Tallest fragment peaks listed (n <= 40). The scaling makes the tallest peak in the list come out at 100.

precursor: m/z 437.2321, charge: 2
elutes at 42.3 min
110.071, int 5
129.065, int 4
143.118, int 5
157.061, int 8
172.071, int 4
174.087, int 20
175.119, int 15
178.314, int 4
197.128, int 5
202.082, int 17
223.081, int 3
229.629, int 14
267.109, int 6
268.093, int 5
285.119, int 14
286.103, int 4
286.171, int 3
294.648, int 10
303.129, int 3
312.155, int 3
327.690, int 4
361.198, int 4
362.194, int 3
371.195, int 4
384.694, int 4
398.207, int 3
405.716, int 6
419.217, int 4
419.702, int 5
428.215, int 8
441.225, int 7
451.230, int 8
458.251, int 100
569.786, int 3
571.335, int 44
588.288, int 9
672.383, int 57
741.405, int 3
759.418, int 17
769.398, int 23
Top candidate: NSTLPWR, probability 0.99
Mods: none; Chemical formula: C39H60N12O11; Theoretical neutral mass: 872.4505 Da; Error: -0.9 ppm; Share of listed intensity explained: 67%
Interpreted peaks:
110.071, int 5 unknown
129.065, int 4 unknown
143.118, int 5 unknown
157.061, int 8 unknown
172.071, int 4 unknown
174.087, int 20 a2
175.119, int 15 y1
178.314, int 4 unknown
197.128, int 5 unknown
202.082, int 17 b2
223.081, int 3 unknown
229.629, int 14 unknown
267.109, int 6 unknown
268.093, int 5 unknown
285.119, int 14 b3-H2O
286.103, int 4 b3-NH3
286.171, int 3 y4++
294.648, int 10 unknown
303.129, int 3 b3
312.155, int 3 unknown
327.690, int 4 y5-H2O++
361.198, int 4 y2
362.194, int 3 unknown
371.195, int 4 unknown
384.694, int 4 unknown
398.207, int 3 b4-H2O
405.716, int 6 unknown
419.217, int 4 unknown
419.702, int 5 unknown
428.215, int 8 unknown
441.225, int 7 y3-NH3
451.230, int 8 unknown
458.251, int 100 y3
569.786, int 3 unknown
571.335, int 44 y4
588.288, int 9 unknown
672.383, int 57 y5
741.405, int 3 y6-H2O
759.418, int 17 y6
769.398, int 23 unknown

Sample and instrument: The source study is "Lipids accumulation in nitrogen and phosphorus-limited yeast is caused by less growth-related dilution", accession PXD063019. The study covers Yarrowia lipolytica and Rhodotorula toruloides. The sample: strain: IFO0880; material: cells; method: label-free data-dependent acquisition, Orbitrap Fusion Lumos. Proteins were proteolysed with trypsin. Fragmentation was carried out by HCD.